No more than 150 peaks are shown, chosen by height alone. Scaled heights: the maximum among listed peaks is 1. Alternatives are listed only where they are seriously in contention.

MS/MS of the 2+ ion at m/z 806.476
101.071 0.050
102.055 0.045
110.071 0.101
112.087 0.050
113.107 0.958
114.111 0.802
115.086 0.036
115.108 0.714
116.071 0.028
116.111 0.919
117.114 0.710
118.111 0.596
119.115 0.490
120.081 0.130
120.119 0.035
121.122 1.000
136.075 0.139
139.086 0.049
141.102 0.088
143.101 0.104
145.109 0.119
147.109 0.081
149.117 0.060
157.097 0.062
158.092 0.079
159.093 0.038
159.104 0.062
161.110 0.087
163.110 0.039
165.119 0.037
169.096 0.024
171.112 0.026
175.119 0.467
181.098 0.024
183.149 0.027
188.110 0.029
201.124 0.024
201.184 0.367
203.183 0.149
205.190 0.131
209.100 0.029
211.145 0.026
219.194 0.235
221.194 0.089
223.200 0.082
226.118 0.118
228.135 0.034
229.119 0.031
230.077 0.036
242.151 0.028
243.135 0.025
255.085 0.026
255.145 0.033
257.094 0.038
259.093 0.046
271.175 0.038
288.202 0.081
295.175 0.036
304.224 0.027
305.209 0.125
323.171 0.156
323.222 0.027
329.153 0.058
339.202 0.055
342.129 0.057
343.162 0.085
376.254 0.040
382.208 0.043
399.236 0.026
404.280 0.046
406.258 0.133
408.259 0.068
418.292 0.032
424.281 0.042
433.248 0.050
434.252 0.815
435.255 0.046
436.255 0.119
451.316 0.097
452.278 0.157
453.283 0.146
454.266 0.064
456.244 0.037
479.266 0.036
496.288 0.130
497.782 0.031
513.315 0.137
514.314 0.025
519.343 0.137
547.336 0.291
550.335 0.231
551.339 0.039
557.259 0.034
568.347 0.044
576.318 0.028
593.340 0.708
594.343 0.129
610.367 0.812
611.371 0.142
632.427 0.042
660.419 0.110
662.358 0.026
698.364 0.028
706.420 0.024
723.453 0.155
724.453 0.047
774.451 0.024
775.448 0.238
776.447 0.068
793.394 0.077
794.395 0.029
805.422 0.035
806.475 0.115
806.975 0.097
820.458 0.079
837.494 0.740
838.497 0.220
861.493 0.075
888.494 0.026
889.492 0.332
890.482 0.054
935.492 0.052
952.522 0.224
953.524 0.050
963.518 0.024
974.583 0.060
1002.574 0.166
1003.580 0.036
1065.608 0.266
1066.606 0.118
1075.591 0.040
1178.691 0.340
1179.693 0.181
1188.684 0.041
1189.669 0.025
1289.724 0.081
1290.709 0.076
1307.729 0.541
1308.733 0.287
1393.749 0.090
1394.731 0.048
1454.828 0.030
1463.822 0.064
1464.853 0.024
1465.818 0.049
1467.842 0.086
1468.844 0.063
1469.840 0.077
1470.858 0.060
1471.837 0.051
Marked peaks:
175.119	y1
288.202	y2
513.315	y4
610.367	y5
723.453	y6
837.494	y7
952.522	y8
1065.608	y9
1178.691	y10
434.252	b1
547.336	b2
660.419	b3
775.448	b4
889.492	b5
1002.574	b6
158.092	y1-NH3
271.175	y2-NH3
399.236	y3-NH3
496.288	y4-NH3
593.340	y5-NH3
706.420	y6-NH3
820.458	y7-NH3
935.492	y8-NH3
1307.729	b9-NH3
406.258	a1
519.343	a2
632.427	a3
861.493	a5
974.583	a6
806.475	p++
183.149	internal-LP-CO
201.124	internal-LD-CO
211.145	internal-LP
226.118	internal-PQ
228.135	internal-NL
229.119	internal-LD
230.077	internal-DN
242.151	internal-QL
323.171	internal-PPQ
339.202	internal-PQL
343.162	internal-LDN
436.255	internal-LPPQ
456.244	internal-LLDN
101.071	immonium Q
102.055	immonium E
112.087	immonium R-NH3
113.107	reporter
114.111	reporter
115.108	reporter
116.111	reporter
117.114	reporter
118.111	reporter
119.115	reporter
120.119	reporter
121.122	reporter
435.255	b1 iso1
514.314	y4 iso1
594.343	y5-NH3 iso1
611.371	y5 iso1
724.453	y6 iso1
776.447	b4 iso1
806.975	p++ iso1
838.497	y7 iso1
953.524	y8 iso1
1003.580	b6 iso1
1066.606	y9 iso1
1179.693	y10 iso1
1308.733	b9-NH3 iso1
Top hit: [iTRAQ8plex]-ELLDNLPPQLR [confident]
Monoisotopic mass: 1610.9299 Da; Intensity explained: 75%; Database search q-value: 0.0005; Protein: Plastid lipid-associated protein/fibrillin conserved domain-containing protein (PTTT1_LOCUS54028, A0A8J9SJ76); Position in protein: 182-192; Organism: Phaeodactylum tricornutum; Neutral mass: 1610.937 Da; Residues the ladder does not order: P8-Q9

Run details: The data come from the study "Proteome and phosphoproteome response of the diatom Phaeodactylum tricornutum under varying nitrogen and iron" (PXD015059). The biological material was derived from Phaeodactylum tricornutum. Conditions of this sample: material: cells. Protein digestion was performed with trypsin. Note that the instrument was LTQ Orbitrap Velos.